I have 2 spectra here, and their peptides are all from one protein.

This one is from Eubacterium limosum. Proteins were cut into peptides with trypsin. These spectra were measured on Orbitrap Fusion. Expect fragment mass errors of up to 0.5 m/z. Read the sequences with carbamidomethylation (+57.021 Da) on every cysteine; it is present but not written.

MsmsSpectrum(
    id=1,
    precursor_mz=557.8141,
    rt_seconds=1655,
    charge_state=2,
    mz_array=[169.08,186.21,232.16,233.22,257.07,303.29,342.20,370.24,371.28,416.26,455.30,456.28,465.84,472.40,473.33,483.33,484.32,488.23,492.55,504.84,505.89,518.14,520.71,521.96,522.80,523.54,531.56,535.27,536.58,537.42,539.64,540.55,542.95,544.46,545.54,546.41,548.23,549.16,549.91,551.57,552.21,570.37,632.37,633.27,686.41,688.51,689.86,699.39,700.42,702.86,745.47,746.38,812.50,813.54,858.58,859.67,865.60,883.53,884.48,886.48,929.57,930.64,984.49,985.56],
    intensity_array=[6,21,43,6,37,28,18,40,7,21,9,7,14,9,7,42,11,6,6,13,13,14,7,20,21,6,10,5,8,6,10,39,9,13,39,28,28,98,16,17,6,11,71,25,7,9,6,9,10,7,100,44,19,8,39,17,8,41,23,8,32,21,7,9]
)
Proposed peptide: GQAIISEIAGR
Confidence: 0.99
Identified fragments: 745.47: y7+, 549.16: prec-H2O++, 632.37: y6+, 746.38: y7+ 13C, 232.16: y2+, 483.33: b5+, 883.53: b9+, 370.24: b4+, 545.54: y5+, 858.58: y8+, 257.07: b3+, 929.57: y9+, 303.29: y3+, 633.27: y6+ 13C, 884.48: b9+ 13C, 416.26: y4+, 930.64: y9+ 13C, 186.21: b2+, 812.50: b8+, 342.20: a4+, 859.67: y8+ 13C, 570.37: b6+, 484.32: b5+ 13C, 455.30: a5+, 699.39: b7+, 865.60: b9-H2O+, 813.54: b8+ 13C, 371.28: b4+ 13C, 169.08: b2-NH3+, 552.21: b6-H2O+

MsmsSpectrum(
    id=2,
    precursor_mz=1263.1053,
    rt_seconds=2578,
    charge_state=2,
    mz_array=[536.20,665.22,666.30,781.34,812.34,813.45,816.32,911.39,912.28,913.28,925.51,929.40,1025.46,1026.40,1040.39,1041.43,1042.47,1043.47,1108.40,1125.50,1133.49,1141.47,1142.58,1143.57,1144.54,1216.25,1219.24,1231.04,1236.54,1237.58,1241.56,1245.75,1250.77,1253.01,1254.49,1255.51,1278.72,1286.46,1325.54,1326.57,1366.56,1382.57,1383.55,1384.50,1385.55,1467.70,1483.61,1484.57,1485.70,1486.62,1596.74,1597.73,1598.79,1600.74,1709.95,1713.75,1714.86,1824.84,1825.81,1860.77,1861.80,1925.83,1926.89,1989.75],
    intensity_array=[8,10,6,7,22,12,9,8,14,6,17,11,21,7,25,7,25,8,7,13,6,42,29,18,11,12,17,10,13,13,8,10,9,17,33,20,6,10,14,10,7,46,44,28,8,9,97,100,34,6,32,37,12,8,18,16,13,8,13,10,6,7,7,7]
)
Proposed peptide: IENAGDTDLITGALTDIFEMEEK
Confidence: 0.99
Identified fragments: 1484.57: y13+ 13C, 1483.61: y13+, 1382.57: y12+, 1383.55: y12+ 13C, 1141.47: y9+, 1597.73: y14+ 13C, 1596.74: y14+, 1142.58: y9+ 13C, 1040.39: y8+, 1042.47: b10+, 812.34: y6+, 1025.46: b10-NH3+, 1709.95: y15+, 925.51: y7+, 1713.75: b17+, 1325.54: y11+, 912.28: b9-NH3+, 1125.50: b11-H2O+, 1714.86: b17+ 13C, 1237.58: y10-NH3+, 1236.54: y10-H2O+, 813.45: y6+ 13C, 929.40: b9+, 665.22: y5+, 1860.77: b18+, 1326.57: y11+ 13C, 816.32: b8+, 1467.70: b15-H2O+, 1043.47: b10+ 13C, 536.20: y4+, 1824.84: y16+, 911.39: b9-H2O+, 1600.74: b16+, 1041.43: y8+ 13C, 1926.89: y17+ 13C, 1925.83: y17+, 1026.40: b10-NH3+ 13C, 1366.56: b14-H2O+, 913.28: b9-NH3+ 13C, 1861.80: b18+ 13C

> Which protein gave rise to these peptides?
DNA-directed RNA polymerase subunit beta' (rpoC, A0ABT5US91).

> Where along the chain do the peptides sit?
GQAIISEIAGR (945-955), IENAGDTDLITGALTDIFEMEEK (1056-1078).

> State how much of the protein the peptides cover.
3% of the sequence (34 out of 1250 residues).